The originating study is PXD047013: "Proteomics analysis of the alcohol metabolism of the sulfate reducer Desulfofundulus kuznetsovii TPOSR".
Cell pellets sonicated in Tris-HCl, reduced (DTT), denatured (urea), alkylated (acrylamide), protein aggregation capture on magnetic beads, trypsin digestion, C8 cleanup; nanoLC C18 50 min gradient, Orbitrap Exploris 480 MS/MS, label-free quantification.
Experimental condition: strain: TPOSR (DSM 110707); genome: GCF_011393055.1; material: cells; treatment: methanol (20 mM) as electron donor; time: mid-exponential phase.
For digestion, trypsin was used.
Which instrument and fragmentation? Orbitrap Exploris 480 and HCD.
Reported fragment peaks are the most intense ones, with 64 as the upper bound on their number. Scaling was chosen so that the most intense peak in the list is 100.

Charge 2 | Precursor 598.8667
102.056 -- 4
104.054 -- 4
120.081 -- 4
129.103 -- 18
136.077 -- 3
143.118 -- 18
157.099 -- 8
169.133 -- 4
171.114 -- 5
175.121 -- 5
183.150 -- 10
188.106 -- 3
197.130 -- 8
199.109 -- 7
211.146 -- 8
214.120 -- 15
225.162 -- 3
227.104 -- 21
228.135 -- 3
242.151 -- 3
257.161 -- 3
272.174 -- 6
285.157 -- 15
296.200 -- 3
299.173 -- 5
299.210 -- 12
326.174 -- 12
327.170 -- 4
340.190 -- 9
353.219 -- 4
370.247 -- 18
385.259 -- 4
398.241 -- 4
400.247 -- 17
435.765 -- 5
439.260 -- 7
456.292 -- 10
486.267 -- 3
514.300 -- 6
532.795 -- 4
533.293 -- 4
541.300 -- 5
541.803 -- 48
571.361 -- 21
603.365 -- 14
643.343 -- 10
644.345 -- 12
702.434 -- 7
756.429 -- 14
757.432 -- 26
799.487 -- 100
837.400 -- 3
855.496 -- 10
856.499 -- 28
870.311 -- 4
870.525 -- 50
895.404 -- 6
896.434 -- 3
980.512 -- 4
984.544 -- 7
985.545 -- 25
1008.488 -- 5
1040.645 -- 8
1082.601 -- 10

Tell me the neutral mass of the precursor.
Computed: 1195.719 Da. Method: (m/z − 1.00728) × 2.

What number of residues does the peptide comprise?
Residues: 12.

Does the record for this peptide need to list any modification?
Modifications to report: none.

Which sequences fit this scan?
GVGIAPVFPIAR (firm)

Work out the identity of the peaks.
m/z 175.121: y1+
m/z 456.292: y4+
m/z 603.365: y5+
m/z 702.434: y6+
m/z 799.487: y7+
m/z 400.247: y7++
m/z 870.525: y8+
m/z 435.765: y8++
m/z 157.099: b2+
m/z 214.120: b3+
m/z 398.241: b5+
m/z 129.103: a2+
m/z 370.247: a5+
m/z 242.151: int GIA
m/z 120.081: Imm-F

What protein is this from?
Ferredoxin--NADP+ reductase (SAMN02745219_02205, A0A1M6I5J4, Desulfofundulus thermosubterraneus), residues 107 to 118.